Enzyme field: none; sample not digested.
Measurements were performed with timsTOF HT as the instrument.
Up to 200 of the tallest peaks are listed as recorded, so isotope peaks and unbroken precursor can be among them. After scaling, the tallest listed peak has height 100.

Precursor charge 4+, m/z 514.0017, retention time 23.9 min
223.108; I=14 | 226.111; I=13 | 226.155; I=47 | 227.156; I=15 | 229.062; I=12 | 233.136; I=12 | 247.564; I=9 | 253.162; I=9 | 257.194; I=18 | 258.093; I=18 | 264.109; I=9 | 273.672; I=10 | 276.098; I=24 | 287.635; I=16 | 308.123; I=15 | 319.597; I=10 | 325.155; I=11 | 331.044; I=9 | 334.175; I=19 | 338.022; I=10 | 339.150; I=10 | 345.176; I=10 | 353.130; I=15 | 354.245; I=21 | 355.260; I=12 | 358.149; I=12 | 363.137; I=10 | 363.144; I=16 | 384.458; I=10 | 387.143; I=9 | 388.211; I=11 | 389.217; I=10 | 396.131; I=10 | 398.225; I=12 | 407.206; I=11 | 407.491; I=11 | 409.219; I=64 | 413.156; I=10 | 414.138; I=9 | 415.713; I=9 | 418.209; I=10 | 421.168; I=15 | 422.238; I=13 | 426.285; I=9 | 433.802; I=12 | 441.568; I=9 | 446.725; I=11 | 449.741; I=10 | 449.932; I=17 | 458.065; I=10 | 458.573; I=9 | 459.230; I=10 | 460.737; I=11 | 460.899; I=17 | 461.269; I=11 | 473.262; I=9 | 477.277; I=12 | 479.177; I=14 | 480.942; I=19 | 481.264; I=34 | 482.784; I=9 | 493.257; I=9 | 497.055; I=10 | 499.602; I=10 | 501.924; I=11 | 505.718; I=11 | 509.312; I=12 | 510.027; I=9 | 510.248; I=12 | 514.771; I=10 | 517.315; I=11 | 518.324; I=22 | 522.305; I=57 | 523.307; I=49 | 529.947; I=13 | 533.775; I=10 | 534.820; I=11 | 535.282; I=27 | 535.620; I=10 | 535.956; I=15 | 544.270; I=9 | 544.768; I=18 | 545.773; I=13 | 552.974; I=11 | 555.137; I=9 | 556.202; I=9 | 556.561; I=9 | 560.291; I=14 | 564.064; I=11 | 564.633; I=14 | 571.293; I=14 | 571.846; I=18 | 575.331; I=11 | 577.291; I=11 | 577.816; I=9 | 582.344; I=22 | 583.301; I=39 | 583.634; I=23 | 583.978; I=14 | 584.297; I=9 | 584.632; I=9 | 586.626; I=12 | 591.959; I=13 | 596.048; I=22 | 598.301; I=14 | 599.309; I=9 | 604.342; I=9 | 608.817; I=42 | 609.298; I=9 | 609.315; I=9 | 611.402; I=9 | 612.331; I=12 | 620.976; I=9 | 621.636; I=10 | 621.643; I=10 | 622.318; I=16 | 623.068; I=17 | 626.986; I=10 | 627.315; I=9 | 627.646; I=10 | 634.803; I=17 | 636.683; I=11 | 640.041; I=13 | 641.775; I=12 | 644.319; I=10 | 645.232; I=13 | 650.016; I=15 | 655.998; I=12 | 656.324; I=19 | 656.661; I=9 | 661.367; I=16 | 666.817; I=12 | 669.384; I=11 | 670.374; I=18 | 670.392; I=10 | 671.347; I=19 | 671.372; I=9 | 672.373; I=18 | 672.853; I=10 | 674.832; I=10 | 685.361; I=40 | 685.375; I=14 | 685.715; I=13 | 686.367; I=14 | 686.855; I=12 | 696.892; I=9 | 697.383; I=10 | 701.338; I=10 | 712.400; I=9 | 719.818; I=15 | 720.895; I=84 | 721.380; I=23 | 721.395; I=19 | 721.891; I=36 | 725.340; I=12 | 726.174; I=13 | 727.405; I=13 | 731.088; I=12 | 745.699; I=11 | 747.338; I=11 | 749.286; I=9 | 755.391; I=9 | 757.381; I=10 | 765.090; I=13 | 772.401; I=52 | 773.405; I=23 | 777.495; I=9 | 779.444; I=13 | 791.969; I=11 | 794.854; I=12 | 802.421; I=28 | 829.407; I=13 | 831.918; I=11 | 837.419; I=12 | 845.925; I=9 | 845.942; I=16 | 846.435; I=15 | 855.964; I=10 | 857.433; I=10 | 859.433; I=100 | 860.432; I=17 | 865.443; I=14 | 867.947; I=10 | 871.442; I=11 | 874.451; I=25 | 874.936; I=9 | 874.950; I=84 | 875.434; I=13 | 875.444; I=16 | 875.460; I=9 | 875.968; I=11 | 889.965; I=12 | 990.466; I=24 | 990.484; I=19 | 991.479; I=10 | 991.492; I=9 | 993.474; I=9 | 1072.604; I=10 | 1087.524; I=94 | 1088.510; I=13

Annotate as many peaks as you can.
y3 +RFS = 409.219; y4 +L = 522.305; y5 +Y = 685.361; y6 +S = 772.401; y7 +S = 859.433; y8 +M = 990.466; y9 +P = 1087.524; y9^2 = 544.270; y11^2 +KK = 672.373; y12^2 +P = 720.895; y13^2 +Y = 802.421; y13^3 = 535.282; y14^2 +S = 845.942; y15^2 +G = 874.451; y15^3 = 583.301; y16^3 +M = 626.986; y17^3 +S = 655.998; b4 = 363.137; y5-H2O^2 = 334.175; y14-NH3^2 = 837.419; y15-H2O^2 = 865.443; int GSY = 308.123; int YPK = 389.217; int YPKK = 517.315; int PKKPM = 582.344; y13^3 isotope = 535.620; y13^3 2nd isotope = 535.956; y15^3 isotope = 583.634; y16^3 isotope = 627.315; y16^3 2nd isotope = 627.646; y5 isotope = 686.367; y12^2 isotope = 721.395; y6 isotope = 773.405; y7 isotope = 860.432

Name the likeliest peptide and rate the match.
SSMGSYPKKPMSSYLRFS (near certain)

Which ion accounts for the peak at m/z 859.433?
The peak at m/z 859.433 is assigned to y7, which represents the last 7 residues (SSYLRFS), charge 1+.

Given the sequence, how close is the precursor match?
The deviation from the calculated m/z of 514.0025 is -1.5 ppm.

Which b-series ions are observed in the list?
b4.

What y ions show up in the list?
y3, y4, y5, y6, y7, y8, y9, y11, y12, y13, y14, y15, y16 and y17.